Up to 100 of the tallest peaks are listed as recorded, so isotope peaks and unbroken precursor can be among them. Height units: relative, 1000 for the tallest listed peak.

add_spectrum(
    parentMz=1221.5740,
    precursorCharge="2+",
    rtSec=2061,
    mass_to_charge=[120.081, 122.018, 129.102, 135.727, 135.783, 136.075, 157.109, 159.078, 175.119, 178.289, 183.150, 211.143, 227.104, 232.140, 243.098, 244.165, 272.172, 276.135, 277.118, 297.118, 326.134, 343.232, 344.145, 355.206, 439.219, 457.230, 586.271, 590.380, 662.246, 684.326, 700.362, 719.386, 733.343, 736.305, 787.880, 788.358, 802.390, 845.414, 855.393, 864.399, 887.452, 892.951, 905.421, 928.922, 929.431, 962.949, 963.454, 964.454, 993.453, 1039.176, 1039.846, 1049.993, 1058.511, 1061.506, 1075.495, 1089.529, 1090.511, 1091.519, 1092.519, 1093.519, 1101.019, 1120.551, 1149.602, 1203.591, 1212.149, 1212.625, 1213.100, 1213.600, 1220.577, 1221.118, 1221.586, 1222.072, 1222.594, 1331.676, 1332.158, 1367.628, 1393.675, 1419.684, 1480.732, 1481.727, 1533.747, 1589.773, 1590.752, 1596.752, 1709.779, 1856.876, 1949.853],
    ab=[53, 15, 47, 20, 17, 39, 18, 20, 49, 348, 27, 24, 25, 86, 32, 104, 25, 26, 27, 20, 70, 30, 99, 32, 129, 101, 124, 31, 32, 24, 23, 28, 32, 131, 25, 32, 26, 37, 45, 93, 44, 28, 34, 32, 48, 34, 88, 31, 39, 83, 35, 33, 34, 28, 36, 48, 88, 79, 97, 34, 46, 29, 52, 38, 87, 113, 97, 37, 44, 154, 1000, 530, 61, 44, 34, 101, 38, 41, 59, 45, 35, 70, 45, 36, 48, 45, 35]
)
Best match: [Acetyl]-AETLEFNDIFQEVKGSMNDGR
P(correct): 0.90
Other contenders: none
Molecular formula: C104H160N28O38S | Calculated mass: 2441.1169 Da | Intensity explained: 32% | Backbone bonds with an ion: 13 of 20 | Protein: FACT complex subunit SSRP1 (Ssrp1, Q08943) | Residues: 2-22 | Protein's organism: Mus musculus | Measured neutral mass: 2441.133 Da
Marked peaks:
y1	175.119
y2	232.140
y7	736.305
y8	864.399
y9	963.454
y10	1092.519
y12	1367.628
y12++	684.326
y13	1480.732
y15	1709.779
y15++	855.393
y16	1856.876
y16++	928.922
y17++	993.453
y18++	1049.993
b2	243.098
b3	344.145
b4	457.230
b5	586.271
b6	733.343
b9	1075.495
y1-H2O	157.109
y6-NH3	662.246
b3-H2O	326.134
b4-H2O	439.219
b14-NH3++	845.414
int FQ	276.135
int EF	277.118
imm(F)	120.081
y16++ isotope	929.431
y9 isotope	964.454
y10 isotope	1093.519
y13 isotope	1481.727

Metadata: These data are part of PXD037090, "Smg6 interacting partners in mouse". The analysed material came from Mus musculus. Experimental condition: material: chromatoid body from testis; genotype: control (Smg6 floxed, Ngn3-Cre negative); extract: DDX4 immunoprecipitation (chromatoid body isolation). enzyme=trypsin. For these measurements the instrument was LTQ Orbitrap Elite and fragmentation was done by HCD.